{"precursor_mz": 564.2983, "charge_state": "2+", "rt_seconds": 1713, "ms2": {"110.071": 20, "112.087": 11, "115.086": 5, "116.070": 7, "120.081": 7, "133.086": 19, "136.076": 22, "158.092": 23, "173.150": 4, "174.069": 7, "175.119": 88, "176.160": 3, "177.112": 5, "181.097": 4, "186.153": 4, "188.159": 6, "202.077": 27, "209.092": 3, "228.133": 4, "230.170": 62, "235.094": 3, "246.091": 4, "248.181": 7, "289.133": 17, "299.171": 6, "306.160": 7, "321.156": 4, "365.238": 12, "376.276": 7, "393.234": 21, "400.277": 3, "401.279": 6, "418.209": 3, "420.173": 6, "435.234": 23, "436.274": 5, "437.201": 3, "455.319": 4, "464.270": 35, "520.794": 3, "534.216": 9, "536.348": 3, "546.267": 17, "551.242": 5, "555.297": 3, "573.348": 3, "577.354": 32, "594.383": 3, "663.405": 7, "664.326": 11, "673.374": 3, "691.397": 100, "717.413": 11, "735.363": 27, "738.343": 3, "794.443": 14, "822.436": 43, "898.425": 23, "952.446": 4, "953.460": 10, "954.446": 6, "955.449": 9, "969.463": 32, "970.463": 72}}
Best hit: (tmt)-YALNMMR
Confidence: 99%
Modifications: a TMT 6/10/11-plex tag on the N-terminus
Monoisotopic mass: 1126.5830 Da
Intensity explained: 60%
Bonds covered: 6 of 6
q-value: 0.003
Measured neutral mass: 1126.582 Da
Labelled peaks: 691.40: b4, 175.12: y1, 230.17: cleaved tag, 822.44: b5, 464.27: b2, 577.35: b3, 735.36: y6, 158.09: y1-NH3, 136.08: Y immonium, 393.23: b1, 289.13: y2-NH3, 794.44: a5, 365.24: a1, 112.09: R-NH3 immonium, 664.33: y5, 534.22: y4-NH3, 663.41: a4, 306.16: y2, 420.17: y3-NH3, 299.17: internal-ALN, 436.27: a2, 551.24: y4, 228.13: internal-LN, 246.09: internal-NM, 555.30: prec-H2O 2+, 437.20: y3

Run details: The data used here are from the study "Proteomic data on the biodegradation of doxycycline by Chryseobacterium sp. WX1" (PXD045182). The analysed material came from Chryseobacterium sp. P567. The sample: strain: WX1; material: cells; time: 24 h; medium: doxycycline degradation medium. Digestion protease: trypsin. Note that the data were acquired on Orbitrap Exploris 480 with HCD fragmentation.